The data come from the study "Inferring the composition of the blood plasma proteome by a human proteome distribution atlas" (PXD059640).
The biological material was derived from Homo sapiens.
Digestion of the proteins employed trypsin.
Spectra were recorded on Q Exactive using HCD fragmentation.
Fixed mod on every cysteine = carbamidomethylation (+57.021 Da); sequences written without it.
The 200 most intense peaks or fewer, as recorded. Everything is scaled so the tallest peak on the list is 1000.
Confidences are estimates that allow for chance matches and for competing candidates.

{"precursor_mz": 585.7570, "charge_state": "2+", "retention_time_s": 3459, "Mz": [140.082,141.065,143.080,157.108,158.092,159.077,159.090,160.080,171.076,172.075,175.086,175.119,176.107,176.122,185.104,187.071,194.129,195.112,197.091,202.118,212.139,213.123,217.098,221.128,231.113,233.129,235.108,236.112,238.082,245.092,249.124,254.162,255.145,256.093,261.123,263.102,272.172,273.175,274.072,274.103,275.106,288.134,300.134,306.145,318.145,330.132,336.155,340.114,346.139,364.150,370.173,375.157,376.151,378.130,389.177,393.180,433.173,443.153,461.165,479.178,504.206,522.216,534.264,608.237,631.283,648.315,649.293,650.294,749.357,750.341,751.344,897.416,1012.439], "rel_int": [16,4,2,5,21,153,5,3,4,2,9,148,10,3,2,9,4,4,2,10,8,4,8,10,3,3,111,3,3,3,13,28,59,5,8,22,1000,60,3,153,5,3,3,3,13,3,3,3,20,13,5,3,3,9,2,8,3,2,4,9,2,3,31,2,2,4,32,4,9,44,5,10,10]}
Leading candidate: SADFTN[Deamidated]FDPR (prob. 99%)
Chemical formula: C51H71N13O19
Calculated mass: 1169.4989 Da
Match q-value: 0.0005
Order not shown by the fragments: S1-A2, F7-D8
Assigned peaks: b2-H2O (141.065); y1-H2O (157.108); y1-NH3 (158.092); b2 (159.077); b2 M+1 (160.080); y1 (175.119); y1 M+1 (176.122); internal-AD (187.071); internal-FT-CO (221.128); internal-FT-H2O (231.113); internal-DF-CO (235.108); internal-DF-CO M+1 (236.112); internal-FT (249.124); y2-H2O (254.162); y2-NH3 (255.145); b3-H2O (256.093); internal-DF (263.102); y2 (272.172); y2 M+1 (273.175); b3 (274.103); b3 M+1 (275.106); internal-DFT-H2O (346.139); internal-DFT (364.150); y3-NH3 (370.173); internal-N[Deamidated]FD (378.130); internal-DFTN[Deamidated] (479.178); b5-H2O (504.206); b5 (522.216); y4 (534.264); y5-H2O (631.283); y5 (649.293); y5 M+1 (650.294); y6 (750.341); y6 M+1 (751.344); y7 (897.416); y8 (1012.439)